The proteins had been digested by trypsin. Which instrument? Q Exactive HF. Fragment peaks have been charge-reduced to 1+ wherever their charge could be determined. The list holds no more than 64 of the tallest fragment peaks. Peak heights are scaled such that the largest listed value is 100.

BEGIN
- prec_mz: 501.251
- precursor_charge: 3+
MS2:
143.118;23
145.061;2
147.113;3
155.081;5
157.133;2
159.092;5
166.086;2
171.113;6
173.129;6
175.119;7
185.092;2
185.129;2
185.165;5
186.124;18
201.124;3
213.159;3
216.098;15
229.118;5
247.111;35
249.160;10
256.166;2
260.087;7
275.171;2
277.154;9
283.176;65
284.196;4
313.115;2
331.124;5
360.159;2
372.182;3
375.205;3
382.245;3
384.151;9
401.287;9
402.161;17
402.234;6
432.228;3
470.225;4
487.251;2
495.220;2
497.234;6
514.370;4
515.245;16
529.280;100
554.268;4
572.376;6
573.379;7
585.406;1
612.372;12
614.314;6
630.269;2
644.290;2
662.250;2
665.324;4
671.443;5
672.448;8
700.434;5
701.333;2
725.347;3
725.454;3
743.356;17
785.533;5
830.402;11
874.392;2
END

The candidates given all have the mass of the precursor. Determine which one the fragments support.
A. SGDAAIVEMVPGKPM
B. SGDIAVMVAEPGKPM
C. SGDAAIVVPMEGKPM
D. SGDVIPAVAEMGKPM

SGDAAIVEMVPGKPM, option A.

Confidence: 0.99
Fragment ions:
m/z 247.111: y2
m/z 375.205: y3
m/z 432.228: y4
m/z 529.280: y5
m/z 145.061: b2
m/z 260.087: b3
m/z 331.124: b4
m/z 402.161: b5
m/z 515.245: b6
m/z 614.314: b7
m/z 743.356: b8
m/z 874.392: b9
m/z 313.115: b4-18
m/z 384.151: b5-18
m/z 497.234: b6-18
m/z 725.347: b8-18
m/z 487.251: a6
m/z 155.081: PG internal
m/z 157.133: AI-28 internal
m/z 185.129: AI internal
m/z 185.165: IV-28 internal
m/z 186.124: GK internal
m/z 201.124: VE-28 internal
m/z 213.159: IV internal
m/z 229.118: VE internal
m/z 256.166: AAI internal
m/z 283.176: PGK internal
m/z 284.196: AIV internal
m/z 360.159: VEM internal
m/z 382.245: VPGK internal